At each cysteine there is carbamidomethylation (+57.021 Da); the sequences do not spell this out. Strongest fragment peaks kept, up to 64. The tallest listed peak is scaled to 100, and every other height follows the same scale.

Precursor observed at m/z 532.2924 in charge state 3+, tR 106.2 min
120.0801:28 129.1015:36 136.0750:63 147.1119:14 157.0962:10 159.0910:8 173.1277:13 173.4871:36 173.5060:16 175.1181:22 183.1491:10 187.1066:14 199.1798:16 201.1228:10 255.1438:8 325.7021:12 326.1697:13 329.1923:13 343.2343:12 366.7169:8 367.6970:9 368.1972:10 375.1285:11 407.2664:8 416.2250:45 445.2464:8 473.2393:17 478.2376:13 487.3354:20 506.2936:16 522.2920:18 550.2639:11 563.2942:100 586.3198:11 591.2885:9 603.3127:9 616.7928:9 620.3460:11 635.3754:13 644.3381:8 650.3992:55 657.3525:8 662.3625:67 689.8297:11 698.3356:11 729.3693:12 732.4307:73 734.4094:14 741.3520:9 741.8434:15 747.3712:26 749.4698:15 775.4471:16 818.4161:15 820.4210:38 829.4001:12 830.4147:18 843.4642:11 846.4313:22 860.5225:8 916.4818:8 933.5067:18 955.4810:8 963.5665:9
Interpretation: TKEQLGYIVFSGPR
Confidence: confident
Modified residues: none
Formula: C73H115N19O21
Theoretical neutral mass: 1593.8515 Da
Error: +2.4 ppm
Explained intensity: 36%
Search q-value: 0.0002
Protein's organism: Mus musculus
Precursor neutral mass: 1593.855 Da
Residues whose order the peaks leave open: T1-G6, G12-P13
Fragment assignments: 563.29 [y5]; 662.36 [y6]; 136.08 [Y immonium]; 416.23 [y4]; 820.42 [b7]; 120.08 [F immonium]; 175.12 [y1]; 933.51 [b8]; 775.45 [y7]; 329.19 [y3]; 255.14 [y2-NH3]; 657.35 [b6]; 916.48 [b8-NH3]
Another precursor seems to contribute: KTLYNNQPIDFLK (3+, m/z 531.96): 147.11 [y1]; 343.23 [b3]; 407.27 [y3]; 522.29 [y4]; 635.38 [y5]; 732.43 [y6]

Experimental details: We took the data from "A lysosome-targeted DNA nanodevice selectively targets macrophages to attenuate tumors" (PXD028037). Taxonomy: Mus musculus. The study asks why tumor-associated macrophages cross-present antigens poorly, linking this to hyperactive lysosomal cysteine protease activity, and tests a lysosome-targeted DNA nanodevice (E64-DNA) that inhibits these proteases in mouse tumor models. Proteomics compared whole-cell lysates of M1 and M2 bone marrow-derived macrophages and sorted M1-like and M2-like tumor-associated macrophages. Proteolysis: trypsin. The fragmentation method was HCD, and the measurements were made on Orbitrap Fusion Lumos.